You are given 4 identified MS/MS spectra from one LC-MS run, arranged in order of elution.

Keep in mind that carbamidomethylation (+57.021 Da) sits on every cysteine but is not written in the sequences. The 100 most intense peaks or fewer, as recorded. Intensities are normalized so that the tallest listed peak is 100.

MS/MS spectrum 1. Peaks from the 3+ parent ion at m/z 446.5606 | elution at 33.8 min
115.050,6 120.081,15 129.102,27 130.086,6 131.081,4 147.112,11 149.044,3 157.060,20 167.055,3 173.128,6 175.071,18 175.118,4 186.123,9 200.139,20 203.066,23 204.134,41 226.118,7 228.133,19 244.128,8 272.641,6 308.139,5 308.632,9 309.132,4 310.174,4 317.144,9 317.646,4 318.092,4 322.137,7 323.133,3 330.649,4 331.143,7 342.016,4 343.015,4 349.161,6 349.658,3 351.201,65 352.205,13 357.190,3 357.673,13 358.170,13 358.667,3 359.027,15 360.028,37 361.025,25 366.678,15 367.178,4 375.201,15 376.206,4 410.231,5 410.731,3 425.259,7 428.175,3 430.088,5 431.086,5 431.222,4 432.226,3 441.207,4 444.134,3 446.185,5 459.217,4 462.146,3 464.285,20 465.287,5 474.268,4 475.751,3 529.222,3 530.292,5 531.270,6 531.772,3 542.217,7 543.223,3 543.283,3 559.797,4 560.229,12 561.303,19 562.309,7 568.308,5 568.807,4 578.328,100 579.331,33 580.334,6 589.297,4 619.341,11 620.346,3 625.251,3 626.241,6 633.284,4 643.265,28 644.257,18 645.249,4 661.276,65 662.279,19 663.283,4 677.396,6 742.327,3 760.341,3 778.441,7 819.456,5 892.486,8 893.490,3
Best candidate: SDDKNTVNLFGK (prob. 0.99)
Ions assigned:
mz,ion
120.081,F immonium
129.102,y_1-H2O
130.086,y_1-NH3
147.112,y_1
175.071,a_2
186.123,y_2-H2O
200.139,NL-CO internal
203.066,b_2
204.134,y_2
228.133,NL internal
244.128,DK internal
318.092,b_3
322.137,b_6-H2O++
331.143,b_6++
351.201,y_3
352.205,y_3 isotope
358.170,DKN internal
375.201,NLF internal
376.206,NLF internal isotope
428.175,b_4-H2O
432.226,NLFG internal
459.217,DKNT internal
464.285,y_4
465.287,y_4 isotope
474.268,VNLF internal
542.217,b_5-H2O
543.223,b_5-H2O isotope
559.797,y_10-NH3++
560.229,b_5
561.303,y_5-NH3
562.309,y_5-NH3 isotope
568.308,y_10++
568.807,y_10++ isotope
578.328,y_5
579.331,y_5 isotope
580.334,y_5 2nd isotope
633.284,a_6
643.265,b_6-H2O
661.276,b_6
662.279,b_6 isotope
663.283,b_6 2nd isotope
677.396,y_6
742.327,b_7-H2O
760.341,b_7
778.441,y_7
892.486,y_8
893.490,y_8 isotope

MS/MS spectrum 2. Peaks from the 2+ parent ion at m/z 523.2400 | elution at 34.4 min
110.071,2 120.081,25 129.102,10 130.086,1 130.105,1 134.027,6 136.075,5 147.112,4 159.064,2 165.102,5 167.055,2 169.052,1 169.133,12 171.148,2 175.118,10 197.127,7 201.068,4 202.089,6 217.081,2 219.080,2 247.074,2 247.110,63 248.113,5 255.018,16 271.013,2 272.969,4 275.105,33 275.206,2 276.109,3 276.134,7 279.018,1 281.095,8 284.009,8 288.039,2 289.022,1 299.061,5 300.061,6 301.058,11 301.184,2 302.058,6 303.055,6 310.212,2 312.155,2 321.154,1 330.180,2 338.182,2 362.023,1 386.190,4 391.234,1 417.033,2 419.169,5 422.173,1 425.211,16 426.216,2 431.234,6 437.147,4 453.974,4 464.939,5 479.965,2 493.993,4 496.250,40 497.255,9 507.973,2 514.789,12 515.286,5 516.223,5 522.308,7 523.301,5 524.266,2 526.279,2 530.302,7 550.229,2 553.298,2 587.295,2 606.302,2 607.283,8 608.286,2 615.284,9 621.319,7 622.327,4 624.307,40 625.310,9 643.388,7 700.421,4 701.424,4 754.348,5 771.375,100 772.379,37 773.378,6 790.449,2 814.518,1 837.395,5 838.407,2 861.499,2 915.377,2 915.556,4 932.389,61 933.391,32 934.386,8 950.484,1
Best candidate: ICFQASYR as its M+1 isotope (prob. 0.90)
Ions assigned:
mz,ion
120.081,F immonium
136.075,Y immonium
175.118,y_1
321.154,y_2-NH3
338.182,y_2
386.190,y_6++
425.211,y_3
426.216,y_3 isotope
496.250,y_4
497.255,y_4 isotope
606.302,y_5-H2O
607.283,y_5-NH3
608.286,y_5-NH3 isotope
624.307,y_5
625.310,y_5 isotope
754.348,y_6-NH3
771.375,y_6
772.379,y_6 isotope
773.378,y_6 2nd isotope

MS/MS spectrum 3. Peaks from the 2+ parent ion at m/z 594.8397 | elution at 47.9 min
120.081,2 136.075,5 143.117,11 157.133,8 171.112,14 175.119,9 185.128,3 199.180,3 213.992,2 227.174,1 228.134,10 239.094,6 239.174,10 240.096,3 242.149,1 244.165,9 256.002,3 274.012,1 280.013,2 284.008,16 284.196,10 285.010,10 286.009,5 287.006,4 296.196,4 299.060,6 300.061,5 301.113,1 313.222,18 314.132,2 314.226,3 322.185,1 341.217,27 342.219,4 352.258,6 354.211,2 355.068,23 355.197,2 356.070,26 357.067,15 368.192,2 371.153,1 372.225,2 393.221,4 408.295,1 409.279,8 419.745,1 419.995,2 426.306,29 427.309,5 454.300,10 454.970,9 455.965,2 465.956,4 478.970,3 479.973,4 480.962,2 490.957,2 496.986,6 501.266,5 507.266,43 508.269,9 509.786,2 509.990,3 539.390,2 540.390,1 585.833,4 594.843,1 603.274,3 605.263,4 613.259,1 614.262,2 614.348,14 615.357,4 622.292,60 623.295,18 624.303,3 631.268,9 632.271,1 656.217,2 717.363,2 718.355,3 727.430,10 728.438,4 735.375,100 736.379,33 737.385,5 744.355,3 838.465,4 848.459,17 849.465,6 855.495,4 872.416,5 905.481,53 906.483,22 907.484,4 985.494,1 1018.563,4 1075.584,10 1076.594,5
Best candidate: LGLGILN[Deamidated]NAFR (prob. 0.98)
Ions assigned:
mz,ion
120.081,F immonium
143.117,a_2
171.112,b_2
175.119,y_1
199.180,IL-CO internal
227.174,IL internal
228.134,GLG internal
284.196,b_3
301.113,N[Deamidated]NA internal
313.222,a_4
314.226,a_4 isotope
322.185,y_2
341.217,b_4
342.219,b_4 isotope
368.192,y_6++
393.221,y_3
426.306,a_5
427.309,a_5 isotope
454.300,b_5
507.266,y_4
508.269,y_4 isotope
509.786,y_9++
585.833,precursor-H2O++
605.263,y_5-NH3
622.292,y_5
623.295,y_5 isotope
624.303,y_5 2nd isotope
718.355,y_6-NH3
735.375,y_6
736.379,y_6 isotope
737.385,y_6 2nd isotope
848.459,y_7
849.465,y_7 isotope
905.481,y_8
906.483,y_8 isotope
907.484,y_8 2nd isotope
1018.563,y_9
1075.584,y_10
1076.594,y_10 isotope

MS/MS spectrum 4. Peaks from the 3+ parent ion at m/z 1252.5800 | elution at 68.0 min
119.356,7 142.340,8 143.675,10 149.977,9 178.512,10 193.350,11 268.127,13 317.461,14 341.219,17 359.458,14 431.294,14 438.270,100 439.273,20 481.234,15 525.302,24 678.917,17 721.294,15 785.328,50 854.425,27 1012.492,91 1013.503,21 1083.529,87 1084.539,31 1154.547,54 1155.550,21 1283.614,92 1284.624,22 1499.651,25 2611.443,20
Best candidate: SAHGELEATEESEQALYEQQQLEAASAAEESPPPK as its M+1 isotope (prob. 0.90)
Ions assigned:
mz,ion
341.219,y_3
438.270,y_4
439.273,y_4 isotope
525.302,y_5
785.328,b_15++
854.425,y_8
1012.492,y_10
1013.503,y_10 isotope
1083.529,y_11
1084.539,y_11 isotope
1283.614,y_13
1284.624,y_13 isotope

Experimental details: Origin (species): Homo sapiens. Enzyme used for proteolysis: trypsin. Dissociation method: HCD.